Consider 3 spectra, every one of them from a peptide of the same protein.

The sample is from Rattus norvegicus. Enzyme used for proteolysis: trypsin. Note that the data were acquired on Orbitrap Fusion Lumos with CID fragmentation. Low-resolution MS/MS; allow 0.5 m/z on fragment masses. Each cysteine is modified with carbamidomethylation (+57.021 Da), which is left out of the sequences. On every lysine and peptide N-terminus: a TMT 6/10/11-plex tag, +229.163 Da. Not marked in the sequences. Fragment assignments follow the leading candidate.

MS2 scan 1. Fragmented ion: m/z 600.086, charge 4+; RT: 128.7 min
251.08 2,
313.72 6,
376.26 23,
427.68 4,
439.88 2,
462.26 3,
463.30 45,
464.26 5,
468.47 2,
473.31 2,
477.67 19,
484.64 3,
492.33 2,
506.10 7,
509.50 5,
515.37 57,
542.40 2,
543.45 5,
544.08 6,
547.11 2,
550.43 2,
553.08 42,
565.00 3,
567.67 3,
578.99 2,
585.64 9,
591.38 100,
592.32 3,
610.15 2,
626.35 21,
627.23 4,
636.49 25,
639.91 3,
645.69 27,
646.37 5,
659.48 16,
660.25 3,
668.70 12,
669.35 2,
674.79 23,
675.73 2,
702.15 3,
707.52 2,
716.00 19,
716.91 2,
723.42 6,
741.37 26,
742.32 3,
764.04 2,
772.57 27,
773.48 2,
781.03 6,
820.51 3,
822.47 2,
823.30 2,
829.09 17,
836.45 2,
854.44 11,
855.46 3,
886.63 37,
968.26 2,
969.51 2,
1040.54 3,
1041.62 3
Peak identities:
b12+++: 515.37
y2: 463.30
b13+++: 553.08
b14++: 886.63
b15+++: 645.69
b12++: 772.57
y4: 741.37
b16+++: 674.79
y1: 376.26
y3: 626.35
b11++: 716.00
b11+++: 477.67
b13++: 829.09
b10++: 659.48
y5: 854.44
y4-H2O: 723.42
y3++: 313.72
y2 M+1: 464.26
y3 M+1: 627.23
y4 M+1: 742.32
Interpretation: SLNLNTNHGHILLDYSK
Confidence: confident

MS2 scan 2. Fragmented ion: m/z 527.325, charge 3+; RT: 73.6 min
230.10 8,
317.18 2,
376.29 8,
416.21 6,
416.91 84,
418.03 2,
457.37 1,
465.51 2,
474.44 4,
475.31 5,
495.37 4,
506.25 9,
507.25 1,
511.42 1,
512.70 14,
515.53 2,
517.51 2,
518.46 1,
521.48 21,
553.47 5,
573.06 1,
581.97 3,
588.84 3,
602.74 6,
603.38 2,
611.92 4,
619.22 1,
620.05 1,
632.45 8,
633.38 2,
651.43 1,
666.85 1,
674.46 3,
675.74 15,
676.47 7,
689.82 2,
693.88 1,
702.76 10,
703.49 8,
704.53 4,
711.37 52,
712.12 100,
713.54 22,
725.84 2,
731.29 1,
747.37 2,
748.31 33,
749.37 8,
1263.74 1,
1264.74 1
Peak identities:
y3++: 416.91
b5: 748.31
precursor-H2O+++: 521.48
y7++: 632.45
b5 M+1: 749.37
y1: 376.29
b7++: 602.74
b6++: 553.47
y2: 475.31
y4++: 474.44
y6++: 581.97
y7: 1263.74
y7 M+1: 1264.74
Interpretation: STNTDKVK
Confidence: confident

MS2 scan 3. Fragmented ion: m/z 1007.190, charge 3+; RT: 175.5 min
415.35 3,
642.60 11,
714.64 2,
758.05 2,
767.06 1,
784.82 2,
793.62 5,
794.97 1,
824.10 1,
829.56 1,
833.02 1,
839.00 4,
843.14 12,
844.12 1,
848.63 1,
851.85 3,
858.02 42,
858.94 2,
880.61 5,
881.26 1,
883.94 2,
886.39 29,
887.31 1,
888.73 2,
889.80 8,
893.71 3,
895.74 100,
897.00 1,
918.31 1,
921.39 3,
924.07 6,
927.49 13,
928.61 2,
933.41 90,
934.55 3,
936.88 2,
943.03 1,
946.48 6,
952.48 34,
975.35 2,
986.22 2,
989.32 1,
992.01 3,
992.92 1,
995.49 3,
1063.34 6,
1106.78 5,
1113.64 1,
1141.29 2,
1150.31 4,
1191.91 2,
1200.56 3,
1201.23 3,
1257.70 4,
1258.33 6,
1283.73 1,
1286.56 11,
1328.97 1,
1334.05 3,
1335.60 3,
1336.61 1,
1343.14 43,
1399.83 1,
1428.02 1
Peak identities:
b22+++ or y9: 895.74
b23+++: 933.41
b22++: 1343.14
b21+++: 858.02
b24+++: 952.48
b23-H2O+++ or b23-NH3+++: 927.49
b12++: 843.14
b7++: 642.60
b21++: 1286.56
b22-H2O+++ or b22-NH3+++: 889.80
b16++: 1063.34
b17++: 1106.78
b11++: 793.62
b20++: 1257.70
b18++: 1150.31
b13++: 893.71
b19++: 1200.56
y13: 1335.60
b3++: 415.35
b10++: 758.05
y13 M+1: 1336.61
Interpretation: KIEPELDGSSAVTSHDSSTNGLIGF
Confidence: confident

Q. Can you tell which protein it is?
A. Glucose-6-phosphate isomerase (Gpi, Q6P6V0).

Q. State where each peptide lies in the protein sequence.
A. SLNLNTNHGHILLDYSK (41-57), STNTDKVK (247-254), KIEPELDGSSAVTSHDSSTNGLIGF (524-548).

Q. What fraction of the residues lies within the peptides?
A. 9% (50 of 558 residues).